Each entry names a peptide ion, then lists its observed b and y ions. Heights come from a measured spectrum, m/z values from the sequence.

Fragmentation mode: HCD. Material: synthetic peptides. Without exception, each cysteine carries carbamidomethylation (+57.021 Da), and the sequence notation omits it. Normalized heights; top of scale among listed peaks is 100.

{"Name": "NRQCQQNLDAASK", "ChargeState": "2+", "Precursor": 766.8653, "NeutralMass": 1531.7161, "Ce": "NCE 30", "mz_array": [147.113, 234.145, 305.182, 376.219, 465.204, 491.246, 521.746, 579.259, 614.778, 815.358, 929.401, 1042.485, 1157.512, 1228.549, 1299.586, 1386.618], "intensity_array": [20, 73, 54, 85, 12, 36, 17, 56, 17, 17, 33, 17, 100, 21, 52, 12], "ann": ["y1", "y2", "y3", "y4", "b7(2+)", "y5", "b8(2+)", "b9(2+)", "b10(2+)", "b6", "b7", "b8", "b9", "b10", "b11", "b12"]}

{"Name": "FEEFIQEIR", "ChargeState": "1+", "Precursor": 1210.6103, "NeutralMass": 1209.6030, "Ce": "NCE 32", "mz_array": [175.119, 277.118, 288.203, 406.161, 553.229, 658.388, 666.313, 794.372, 805.457, 923.415, 934.499], "intensity_array": [75, 30, 100, 78, 74, 17, 21, 13, 74, 32, 80], "ann": ["y1", "b2", "y2", "b3", "b4", "y5", "b5", "b6", "y6", "b7", "y7"]}

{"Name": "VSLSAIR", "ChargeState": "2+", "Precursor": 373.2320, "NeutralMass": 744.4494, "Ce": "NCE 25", "mz_array": [175.119, 187.108, 280.182, 288.203, 300.192, 323.698, 359.240, 446.272, 559.356, 646.388], "intensity_array": [6, 25, 5, 2, 1, 1, 11, 60, 82, 100], "ann": ["y1", "b2", "y5(2+)", "y2", "b3", "y6(2+)", "y3", "y4", "y5", "y6"]}

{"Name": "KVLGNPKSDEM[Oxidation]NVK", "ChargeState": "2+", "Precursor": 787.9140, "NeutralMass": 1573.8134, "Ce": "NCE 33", "mz_array": [147.113, 228.171, 246.181, 341.255, 360.224, 398.276, 507.260, 512.319, 532.258, 608.306, 609.372, 617.790, 636.302, 665.327, 674.332, 714.861, 723.867, 737.467, 751.329, 838.361, 939.526, 966.456, 1063.509, 1068.568, 1177.552, 1234.573, 1347.657], "intensity_array": [28, 19, 20, 23, 17, 8, 17, 25, 19, 17, 9, 10, 22, 36, 92, 21, 32, 10, 11, 24, 30, 15, 100, 11, 11, 31, 20], "ann": ["y1", "b2", "y2", "b3", "y3", "b4", "y4", "b5", "y9(2+)", "b11(2+)", "b6", "y11(2+)", "y5", "b12(2+)", "y12(2+)", "b13(2+)", "y13(2+)", "b7", "y6", "y7", "b9", "y8", "y9", "b10", "y10", "y11", "y12"]}

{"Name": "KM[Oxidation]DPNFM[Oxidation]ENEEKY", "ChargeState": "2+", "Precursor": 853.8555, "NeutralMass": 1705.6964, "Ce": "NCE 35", "mz_array": [182.081, 276.138, 310.176, 375.168, 391.165, 439.219, 448.686, 553.229, 568.261, 602.260, 634.750, 658.777, 682.304, 749.329, 811.347, 958.382, 1025.407, 1105.451, 1139.450, 1219.494, 1268.492, 1316.546], "intensity_array": [8, 25, 100, 3, 66, 20, 6, 4, 4, 20, 5, 11, 18, 25, 13, 9, 8, 8, 4, 3, 4, 22], "ann": ["y1", "b2", "y2", "b6(2+)", "b3", "y3", "b7(2+)", "y8(2+)", "y4", "b5", "b10(2+)", "y10(2+)", "y5", "b6", "y6", "y7", "b8", "y8", "b9", "y9", "b10", "y10"]}

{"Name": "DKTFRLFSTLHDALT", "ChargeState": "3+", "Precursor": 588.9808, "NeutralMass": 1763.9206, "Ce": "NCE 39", "mz_array": [120.066, 233.150, 244.129, 324.677, 345.177, 381.219, 419.214, 454.753, 492.245, 498.269, 548.793, 556.273, 559.298, 605.335, 648.346, 673.864, 731.378, 761.430, 766.896, 825.454, 857.436, 908.499, 995.531, 1096.579, 1117.589, 1209.663], "intensity_array": [100, 28, 63, 13, 20, 2, 2, 6, 4, 6, 30, 8, 58, 30, 13, 28, 33, 7, 6, 7, 2, 8, 4, 24, 5, 29], "ann": ["y1", "y2", "b2", "b5(2+)", "b3", "b6(2+)", "y4", "b7(2+)", "b4", "b8(2+)", "b9(2+)", "y5", "y10(2+)", "b10(2+)", "b5", "b11(2+)", "b12(2+)", "b6", "b13(2+)", "y14(2+)", "y8", "b7", "b8", "b9", "y10", "b10"]}

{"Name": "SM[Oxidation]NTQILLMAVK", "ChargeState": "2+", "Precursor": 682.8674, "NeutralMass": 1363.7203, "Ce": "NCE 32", "mz_array": [147.113, 235.075, 246.181, 317.218, 349.118, 448.259, 450.165, 561.343, 578.224, 691.308, 787.511, 915.570, 917.476, 1016.617, 1130.660], "intensity_array": [100, 100, 46, 73, 23, 51, 23, 41, 11, 12, 46, 43, 10, 30, 76], "ann": ["y1", "b2", "y2", "y3", "b3", "y4", "b4", "y5", "b5", "b6", "y7", "y8", "b8", "y9", "y10"]}